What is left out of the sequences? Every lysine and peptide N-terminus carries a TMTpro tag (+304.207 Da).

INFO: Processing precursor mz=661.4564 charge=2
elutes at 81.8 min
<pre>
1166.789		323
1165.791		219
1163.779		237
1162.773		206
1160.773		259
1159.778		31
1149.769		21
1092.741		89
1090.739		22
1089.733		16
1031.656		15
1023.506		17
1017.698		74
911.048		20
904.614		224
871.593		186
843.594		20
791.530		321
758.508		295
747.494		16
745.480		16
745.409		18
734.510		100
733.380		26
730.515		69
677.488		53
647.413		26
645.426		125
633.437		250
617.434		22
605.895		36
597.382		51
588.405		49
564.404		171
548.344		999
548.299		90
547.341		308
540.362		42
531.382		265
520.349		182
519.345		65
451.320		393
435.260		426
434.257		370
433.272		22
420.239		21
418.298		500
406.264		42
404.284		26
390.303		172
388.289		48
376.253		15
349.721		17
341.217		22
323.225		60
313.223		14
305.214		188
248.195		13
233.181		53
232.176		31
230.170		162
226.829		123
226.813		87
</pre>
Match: LIGGLIK
Estimated confidence: good
Close rivals: ILGGLLK (speculative)
Mods: only the fixed ones | Molecular formula: C50[13C]14H114N10[15N]4O14 | Calculated monoisotopic mass: 1320.8990 Da | Precursor error: -0.6 ppm | Share of listed intensity explained: 38% | Bonds covered: 6 of 6 | Observed mass: 1320.898 Da
Peak assignments (top candidate): 305.214 (intact tag); 341.217 (int IGGL); 390.303 (a1); 418.298 (b1); 451.320 (y1); 531.382 (b2); 564.404 (y2); 588.405 (b3); 617.434 (a4); 645.426 (b4); 677.488 (y3); 730.515 (a5); 734.510 (y4); 758.508 (b5); 791.530 (y5); 843.594 (a6); 871.593 (b6); 904.614 (y6)

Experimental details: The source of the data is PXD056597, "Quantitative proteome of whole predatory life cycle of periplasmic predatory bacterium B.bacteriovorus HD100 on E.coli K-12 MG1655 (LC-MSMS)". Species: Bdellovibrio bacteriovorus HD100. Recorded for this sample: strain: HD100 and K-12 MG1655; material: cell pellet; genotype: wild type; medium: Ca/HEPES buffer. The protein sample was treated with trypsin for digestion. Instrument = Orbitrap Fusion Lumos.